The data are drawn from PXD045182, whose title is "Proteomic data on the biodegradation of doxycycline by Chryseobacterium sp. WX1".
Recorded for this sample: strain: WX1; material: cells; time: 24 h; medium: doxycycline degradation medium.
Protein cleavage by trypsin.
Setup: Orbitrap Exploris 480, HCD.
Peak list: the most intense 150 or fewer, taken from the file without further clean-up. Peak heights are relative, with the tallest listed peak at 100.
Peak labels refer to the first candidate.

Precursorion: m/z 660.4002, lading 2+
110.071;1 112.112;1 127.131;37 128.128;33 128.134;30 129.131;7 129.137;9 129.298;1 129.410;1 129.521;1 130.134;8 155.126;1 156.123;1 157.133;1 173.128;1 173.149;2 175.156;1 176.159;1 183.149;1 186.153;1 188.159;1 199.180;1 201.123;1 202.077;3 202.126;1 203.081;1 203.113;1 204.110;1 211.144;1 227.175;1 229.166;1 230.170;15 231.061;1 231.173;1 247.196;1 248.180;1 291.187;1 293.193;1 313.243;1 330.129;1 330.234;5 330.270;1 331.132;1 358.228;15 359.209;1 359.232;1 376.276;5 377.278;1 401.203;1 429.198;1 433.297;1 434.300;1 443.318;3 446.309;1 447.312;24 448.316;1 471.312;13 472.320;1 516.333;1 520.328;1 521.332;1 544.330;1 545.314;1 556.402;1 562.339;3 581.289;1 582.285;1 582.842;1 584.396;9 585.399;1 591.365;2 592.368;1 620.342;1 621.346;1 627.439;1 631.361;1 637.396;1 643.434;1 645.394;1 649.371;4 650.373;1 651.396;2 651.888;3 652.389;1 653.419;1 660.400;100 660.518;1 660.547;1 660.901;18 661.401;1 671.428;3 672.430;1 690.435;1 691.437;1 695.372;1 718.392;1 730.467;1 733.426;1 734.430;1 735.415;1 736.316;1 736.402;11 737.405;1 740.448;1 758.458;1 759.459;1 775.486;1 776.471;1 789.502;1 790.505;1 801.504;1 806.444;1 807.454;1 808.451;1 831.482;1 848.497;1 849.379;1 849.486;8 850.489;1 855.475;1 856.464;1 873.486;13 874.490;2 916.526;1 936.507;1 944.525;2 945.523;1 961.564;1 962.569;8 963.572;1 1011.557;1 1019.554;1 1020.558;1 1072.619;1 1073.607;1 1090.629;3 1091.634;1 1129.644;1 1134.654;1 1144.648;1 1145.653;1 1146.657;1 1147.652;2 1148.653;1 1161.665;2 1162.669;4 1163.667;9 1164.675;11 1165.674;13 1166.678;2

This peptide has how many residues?
Residues: 8.

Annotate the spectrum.
376.276 = y1 +K[TMT6plex]; 447.312 = y2 +A; 562.339 = y3 +N[Deamidated]; 649.371 = y4 +S; 736.402 = y5 +S; 849.486 = y6 +I; 962.569 = y7 +L; 358.228 = b1 +[TMT6plex]-Q; 471.312 = b2 +L; 584.396 = b3 +I; 671.428 = b4 +S; 758.458 = b5 +S; 873.486 = b6 +N[Deamidated]; 944.525 = b7 +A; 544.330 = y3-H2O; 545.314 = y3-NH3; 631.361 = y4-H2O; 718.392 = y5-H2O; 831.482 = y6-H2O; 653.419 = b4-H2O; 740.448 = b5-H2O; 855.475 = b6-H2O; 856.464 = b6-NH3; 330.234 = a1; 443.318 = a2; 556.402 = a3; 643.434 = a4; 730.467 = a5; 916.526 = a7; 651.396 = precursor-H2O^2+; 651.888 = precursor-NH3^2+; 660.400 = precursor^2+; 173.128 = internal IS-CO; 199.180 = internal LI-CO; 201.123 = internal IS; 227.175 = internal LI; 230.170 = intact tag; 127.131 = reporter; 128.128 = reporter; 128.134 = reporter; 129.131 = reporter; 129.137 = reporter; 130.134 = reporter; 202.126 = internal IS isotope; 231.173 = intact tag isotope; 359.232 = b1 isotope; 377.278 = y1 isotope; 448.316 = y2 isotope; 472.320 = b2 isotope; 585.399 = b3 isotope; 650.373 = y4 isotope; 652.389 = precursor-NH3^2+ isotope; 660.901 = precursor^2+ isotope; 661.401 = precursor^2+ 2nd isotope; 672.430 = b4 isotope; 737.405 = y5 isotope; 759.459 = b5 isotope; 850.489 = y6 isotope; 874.490 = b6 isotope; 945.523 = b7 isotope; 963.572 = y7 isotope

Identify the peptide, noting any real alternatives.
[TMT6plex]-QLISSN[Deamidated]AK[TMT6plex] [99%]

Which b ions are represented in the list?
b1, b2, b3, b4, b5, b6 and b7.